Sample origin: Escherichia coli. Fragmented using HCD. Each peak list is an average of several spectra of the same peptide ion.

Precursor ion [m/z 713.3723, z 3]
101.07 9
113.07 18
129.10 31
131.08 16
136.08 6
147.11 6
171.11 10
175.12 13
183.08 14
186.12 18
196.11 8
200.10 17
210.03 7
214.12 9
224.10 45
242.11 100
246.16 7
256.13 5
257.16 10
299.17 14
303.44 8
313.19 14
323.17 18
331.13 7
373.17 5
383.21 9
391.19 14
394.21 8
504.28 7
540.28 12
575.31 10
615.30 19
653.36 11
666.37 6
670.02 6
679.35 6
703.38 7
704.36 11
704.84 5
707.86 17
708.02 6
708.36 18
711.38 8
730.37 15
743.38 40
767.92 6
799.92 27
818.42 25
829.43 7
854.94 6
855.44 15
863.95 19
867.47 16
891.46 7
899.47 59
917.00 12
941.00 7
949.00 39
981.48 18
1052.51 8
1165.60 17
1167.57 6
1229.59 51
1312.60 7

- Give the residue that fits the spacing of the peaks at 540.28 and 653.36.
  The two peaks differ by 113.08; this matches leucine or isoleucine (L/I), residue mass 113.08.

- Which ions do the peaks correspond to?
  175.12 is y(1), 246.16 is y(2), 383.21 is y(3), 730.37 is y(6), 829.43 is y(7), 1229.59 is y(11), 615.30 is y(11)^2, 679.35 is y(12)^2, 707.86 is y(13)^2, 743.38 is y(14)^2, 799.92 is y(15)^2, 863.95 is y(16)^2, 899.47 is y(17)^2, 949.00 is y(18)^2, 242.11 is b(2), 540.28 is b(5), 653.36 is b(6), 666.37 is y(6)-64, 1165.60 is y(11)-64, 711.38 is y(14)-64^2, 767.92 is y(15)-64^2, 854.94 is y(16)-18^2, 855.44 is y(16)-17^2, 867.47 is y(17)-64^2, 917.00 is y(18)-64^2, 224.10 is b(2)-18, 323.17 is b(3)-18, 394.21 is b(4)-18, 214.12 is a(2), 313.19 is a(3), 171.11 is int. VA, 186.12 is int. GK, 200.10 is int. AQ, 257.16 is int. AGK, 299.17 is int. QVA, 101.07 is imm. Q, 708.36 is y(13)^2 13C

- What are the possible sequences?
  [+42.0106]-AQVAQIAGKPSSEVSM[+15.9949]IHAR - 0.99

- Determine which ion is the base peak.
  That peak, m/z 242.11, is b(2): the first 2 residues (AQ), charge 1+.

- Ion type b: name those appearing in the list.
  b2, b5 and b6.

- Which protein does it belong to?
  Osmotically-inducible putative lipoprotein OsmE (osmE, P0ADB1), residues 46 to 65.

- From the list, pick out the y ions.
  y1, y2, y3, y6, y7, y11, y12, y13, y14, y15, y16, y17 and y18.